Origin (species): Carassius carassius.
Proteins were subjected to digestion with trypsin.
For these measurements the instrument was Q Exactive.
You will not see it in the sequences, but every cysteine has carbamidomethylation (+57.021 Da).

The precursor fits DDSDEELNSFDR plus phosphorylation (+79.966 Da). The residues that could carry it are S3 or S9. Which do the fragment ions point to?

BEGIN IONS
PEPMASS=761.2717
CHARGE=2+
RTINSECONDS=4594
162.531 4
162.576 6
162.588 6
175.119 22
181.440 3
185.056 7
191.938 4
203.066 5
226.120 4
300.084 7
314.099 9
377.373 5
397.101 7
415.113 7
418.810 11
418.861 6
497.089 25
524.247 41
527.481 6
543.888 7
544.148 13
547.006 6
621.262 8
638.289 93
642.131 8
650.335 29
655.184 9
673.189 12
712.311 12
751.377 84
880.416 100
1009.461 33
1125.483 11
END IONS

It is on S3, making the peptide DDS(+79.97)DEELNSFDR. A fit to y5 at 638.289, y6 at 751.377 and y7 at 880.416 is obtained with S3 and not with S9.

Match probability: 99%
Annotated peaks: 175.119 = y1, 203.066 = a2, 300.084 = b3-H3PO4, 415.113 = b4-H3PO4, 524.247 = y4, 544.148 = b5-H3PO4, 621.262 = y5-NH3, 638.289 = y5, 642.131 = b5, 673.189 = b6-H3PO4, 751.377 = y6, 880.416 = y7, 1009.461 = y8